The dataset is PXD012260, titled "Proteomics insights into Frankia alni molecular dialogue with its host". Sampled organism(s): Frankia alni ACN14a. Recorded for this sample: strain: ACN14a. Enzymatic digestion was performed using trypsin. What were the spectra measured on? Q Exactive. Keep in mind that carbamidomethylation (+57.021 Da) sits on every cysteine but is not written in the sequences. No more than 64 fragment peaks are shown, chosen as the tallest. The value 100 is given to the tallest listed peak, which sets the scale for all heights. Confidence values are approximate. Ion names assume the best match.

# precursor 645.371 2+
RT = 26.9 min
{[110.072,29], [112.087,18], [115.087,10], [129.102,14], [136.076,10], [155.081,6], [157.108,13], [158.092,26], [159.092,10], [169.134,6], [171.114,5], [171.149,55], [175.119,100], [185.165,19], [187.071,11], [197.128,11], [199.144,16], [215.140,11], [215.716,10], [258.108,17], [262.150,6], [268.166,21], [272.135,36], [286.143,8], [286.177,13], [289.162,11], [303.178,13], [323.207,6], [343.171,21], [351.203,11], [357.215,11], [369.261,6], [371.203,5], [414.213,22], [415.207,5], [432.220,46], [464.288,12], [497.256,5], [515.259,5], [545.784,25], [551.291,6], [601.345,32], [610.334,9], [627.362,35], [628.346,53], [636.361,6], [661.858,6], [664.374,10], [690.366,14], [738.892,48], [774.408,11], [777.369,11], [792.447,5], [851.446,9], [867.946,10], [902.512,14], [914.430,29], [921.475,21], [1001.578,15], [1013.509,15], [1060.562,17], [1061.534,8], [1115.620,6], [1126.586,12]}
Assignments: 175.119 [y1]; 289.162 [y3]; 551.291 [y5]; 664.374 [y6]; 921.475 [y8]; 369.261 [b3]; 902.512 [b7]; 1001.578 [b8]; 1115.620 [b10]; 157.108 [y1-H2O]; 158.092 [y1-NH3]; 272.135 [y3-NH3]; 371.203 [y4-NH3]; 1060.562 [y9-NH3]; 185.165 [a2]; 636.361 [precursor-H2O++]; 414.213 [internal REQ]; 112.087 [imm(R-NH3)]; 136.076 [imm(Y)]
Possible sequences:
- VIREQLYVGGR (prob. 99%)
PTMs: none; Formula: C57H96N18O16; Monoisotopic mass: 1288.7252 Da; Matched intensity: 33%; From protein: Aldehyde dehydrogenase (FRAAL4196, Q0RI34); Position in protein: 2-12; Order taken from the database: V1-R3, E4-Q5